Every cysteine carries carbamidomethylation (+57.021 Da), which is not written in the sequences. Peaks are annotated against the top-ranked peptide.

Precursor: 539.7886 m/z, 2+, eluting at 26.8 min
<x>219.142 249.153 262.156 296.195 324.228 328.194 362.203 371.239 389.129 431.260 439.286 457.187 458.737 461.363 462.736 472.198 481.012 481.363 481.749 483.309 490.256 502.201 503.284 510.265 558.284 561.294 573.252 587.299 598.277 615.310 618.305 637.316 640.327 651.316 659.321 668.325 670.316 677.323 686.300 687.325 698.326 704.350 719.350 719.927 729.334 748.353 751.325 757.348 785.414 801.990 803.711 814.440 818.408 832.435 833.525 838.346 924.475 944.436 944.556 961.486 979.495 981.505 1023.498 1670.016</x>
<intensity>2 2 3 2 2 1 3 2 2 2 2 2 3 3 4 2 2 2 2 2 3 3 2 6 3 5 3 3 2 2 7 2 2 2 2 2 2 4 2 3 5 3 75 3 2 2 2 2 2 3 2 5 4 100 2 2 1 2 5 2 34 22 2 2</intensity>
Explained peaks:
503.284 → y5
618.305 → y6 +D
719.350 → y7 +T
832.435 → y8 +L
979.495 → y9 +F
490.256 → y9++
748.353 → b7
961.486 → y9-H2O
481.749 → y9-NH3++
558.284 → b5-H2O
362.203 → internal FLT
389.129 → internal TDDG
Potential peptides:
* VFLTDDGLAK, probability 0.99
Formula: C49H79N11O16
Monoisotopic mass: 1077.5706 Da
Precursor mass error: -7.4 ppm
Share of listed intensity explained: 61%
Bonds covered: 6 of 9
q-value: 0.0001
From protein: THIF-type NAD/FAD binding fold domain-containing protein (PDIGIT_LOCUS7589, A0A9W4UHQ6)
Measured neutral mass: 1077.563 Da
Stretches of unproven order: D6-G7, L8-K10

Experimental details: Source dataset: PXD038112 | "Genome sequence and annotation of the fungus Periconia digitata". Species of origin: Periconia digitata. The peptides result from digestion with trypsin. Analysis was carried out on timsTOF Pro.